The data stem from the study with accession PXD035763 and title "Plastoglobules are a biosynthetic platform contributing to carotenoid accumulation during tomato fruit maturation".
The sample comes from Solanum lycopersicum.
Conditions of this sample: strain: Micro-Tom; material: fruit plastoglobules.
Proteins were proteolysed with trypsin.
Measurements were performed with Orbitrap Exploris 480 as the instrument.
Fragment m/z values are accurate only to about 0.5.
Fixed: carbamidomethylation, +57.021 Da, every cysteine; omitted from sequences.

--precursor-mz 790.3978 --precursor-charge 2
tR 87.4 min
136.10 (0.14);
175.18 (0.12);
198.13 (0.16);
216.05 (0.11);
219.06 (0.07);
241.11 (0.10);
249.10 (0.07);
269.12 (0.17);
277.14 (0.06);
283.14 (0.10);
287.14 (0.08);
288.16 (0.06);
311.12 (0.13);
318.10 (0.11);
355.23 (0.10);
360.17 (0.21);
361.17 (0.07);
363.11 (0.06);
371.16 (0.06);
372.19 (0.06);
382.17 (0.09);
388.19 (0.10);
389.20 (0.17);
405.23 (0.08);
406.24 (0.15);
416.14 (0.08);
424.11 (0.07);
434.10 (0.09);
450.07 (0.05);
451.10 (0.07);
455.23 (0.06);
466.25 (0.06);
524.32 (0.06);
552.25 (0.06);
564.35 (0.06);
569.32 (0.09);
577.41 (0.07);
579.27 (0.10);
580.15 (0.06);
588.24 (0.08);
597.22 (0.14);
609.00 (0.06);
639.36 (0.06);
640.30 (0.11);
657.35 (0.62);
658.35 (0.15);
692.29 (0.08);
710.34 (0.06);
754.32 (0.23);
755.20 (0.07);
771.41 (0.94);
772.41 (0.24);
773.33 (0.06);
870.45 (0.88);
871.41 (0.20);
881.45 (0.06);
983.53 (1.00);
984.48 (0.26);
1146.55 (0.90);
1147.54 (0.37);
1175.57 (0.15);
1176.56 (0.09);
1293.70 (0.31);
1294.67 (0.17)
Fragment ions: y1 175.18 | y3 360.17 | y6 657.35 | y7 771.41 | y8 870.45 | y9 983.53 | y10 1146.55 | y11 1293.70 | b3 216.05 | b4 287.14 | b5 434.10 | b6 597.22 | b7 710.34 | y6-H2O 639.36 | y6-NH3 640.30 | y7-NH3 754.32 | b3-H2O 198.13 | b4-H2O 269.12 | b5-H2O 416.14 | b6-H2O 579.27 | b7-H2O 692.29 | a5 406.24 | a6 569.32 | Imm-Y 136.10 | y3 13C 361.17 | y6 13C 658.35 | y7-NH3 13C 755.20 | y7 13C 772.41 | y8 13C 871.41 | y9 13C 984.48 | y10 13C 1147.54 | y11 13C 1294.67
Hits:
1. AGSAFYLVNPAEGQR: 99%
Mods: none; Formula: C70H106N20O22; Monoisotopic mass: 1578.7791 Da; Intensity explained: 77%; Bond coverage: 9 of 14; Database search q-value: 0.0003